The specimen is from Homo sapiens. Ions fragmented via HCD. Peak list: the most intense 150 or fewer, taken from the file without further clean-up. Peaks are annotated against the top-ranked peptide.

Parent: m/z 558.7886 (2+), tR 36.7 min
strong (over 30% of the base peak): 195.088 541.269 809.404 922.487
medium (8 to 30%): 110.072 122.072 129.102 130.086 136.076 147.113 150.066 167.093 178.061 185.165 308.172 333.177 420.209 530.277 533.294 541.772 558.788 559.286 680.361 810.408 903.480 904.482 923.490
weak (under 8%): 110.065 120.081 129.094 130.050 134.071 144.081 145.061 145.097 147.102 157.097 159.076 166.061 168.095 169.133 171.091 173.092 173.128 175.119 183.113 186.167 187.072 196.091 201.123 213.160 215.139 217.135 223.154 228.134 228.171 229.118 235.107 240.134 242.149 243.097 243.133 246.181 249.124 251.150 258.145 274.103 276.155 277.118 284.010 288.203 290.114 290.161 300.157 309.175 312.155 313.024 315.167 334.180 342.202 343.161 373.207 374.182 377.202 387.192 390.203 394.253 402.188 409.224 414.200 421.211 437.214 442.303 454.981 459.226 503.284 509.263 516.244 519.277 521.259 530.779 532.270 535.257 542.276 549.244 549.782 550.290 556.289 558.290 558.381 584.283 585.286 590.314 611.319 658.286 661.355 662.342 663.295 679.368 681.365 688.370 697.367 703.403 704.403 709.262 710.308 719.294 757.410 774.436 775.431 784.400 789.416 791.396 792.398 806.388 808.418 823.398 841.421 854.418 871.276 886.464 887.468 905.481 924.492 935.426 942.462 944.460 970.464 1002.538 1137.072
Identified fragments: 147.113 = y1; 276.155 = y2; 333.177 = y3; 420.209 = y4; 533.294 = y5; 680.361 = y6; 809.404 = y7; 922.487 = y8; 530.277 = y9++; 195.088 = b2; 308.172 = b3; 437.214 = b4; 584.283 = b5; 697.367 = b6; 784.400 = b7; 841.421 = b8; 970.464 = b9; 129.102 = y1-H2O; 130.086 = y1-NH3; 258.145 = y2-H2O; 315.167 = y3-H2O; 791.396 = y7-H2O; 290.161 = b3-H2O; 167.093 = a2; 556.289 = a5; 942.462 = a9; 549.782 = parent-H2O++; 558.788 = parent++; 145.061 = internal SG; 159.076 = internal GE-CO; 173.128 = internal LS-CO; 183.113 = internal LS-H2O; 187.072 = internal GE; 201.123 = internal LS; 215.139 = internal LE-CO; 223.154 = internal HL-CO; 243.133 = internal LE; 249.124 = internal EF-CO; 251.150 = internal HL; 274.103 = internal SGE; 277.118 = internal EF; 390.203 = internal LEF; 503.284 = internal LEFL; 110.072 = imm H; 120.081 = imm F; 168.095 = a2 M+1; 196.091 = b2 M+1; 309.175 = b3 M+1; 334.180 = y3 M+1; 421.211 = y4 M+1; 530.779 = y9++ M+1; 559.286 = parent++ M+1; 585.286 = b5 M+1; 681.365 = y6 M+1; 792.398 = y7-H2O M+1; 810.408 = y7 M+1; 923.490 = y8 M+1; 924.492 = y8 M+2
Possible identities:
1. GHLEFLSGEK 99%
Modifications: none
Elemental formula: C50H77N13O16
Error: +1.4 ppm
Protein match: Lysine-rich nucleolar protein 1 (KNOP1, Q1ED39)
Position in protein: 105-114
Organism: Homo sapiens
Stretches of unproven order: none